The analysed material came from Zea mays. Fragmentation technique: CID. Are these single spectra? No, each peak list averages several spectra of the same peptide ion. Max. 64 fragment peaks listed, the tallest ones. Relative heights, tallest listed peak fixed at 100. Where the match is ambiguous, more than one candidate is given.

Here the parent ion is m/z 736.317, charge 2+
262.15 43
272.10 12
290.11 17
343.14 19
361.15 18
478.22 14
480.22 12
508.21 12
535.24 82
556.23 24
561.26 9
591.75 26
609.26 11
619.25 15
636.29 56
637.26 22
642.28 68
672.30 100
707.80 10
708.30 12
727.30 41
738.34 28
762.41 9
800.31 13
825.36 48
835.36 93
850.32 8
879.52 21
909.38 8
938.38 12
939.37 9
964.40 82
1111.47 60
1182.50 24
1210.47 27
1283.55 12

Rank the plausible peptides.
GMTAFEYHGTDSR - secure, 99%

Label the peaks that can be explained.
262.15 y2; 478.22 y4; 535.24 y5; 672.30 y6; 835.36 y7; 964.40 y8; 1111.47 y9; 556.23 y9(2+); 1182.50 y10; 591.75 y10(2+); 1283.55 y11; 642.28 y11(2+); 707.80 y12(2+); 290.11 b3; 361.15 b4; 508.21 b5; 637.26 b6; 800.31 b7; 1210.47 b11; 272.10 b3-18; 343.14 b4-18; 619.25 b6-18; 480.22 a5; 609.26 a6; 727.30 precursor-18(2+); 708.30 y12(2+) isotope

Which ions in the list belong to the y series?
y2, y4, y5, y6, y7, y8, y9, y10, y11 and y12.

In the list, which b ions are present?
b3, b4, b5, b6, b7 and b11.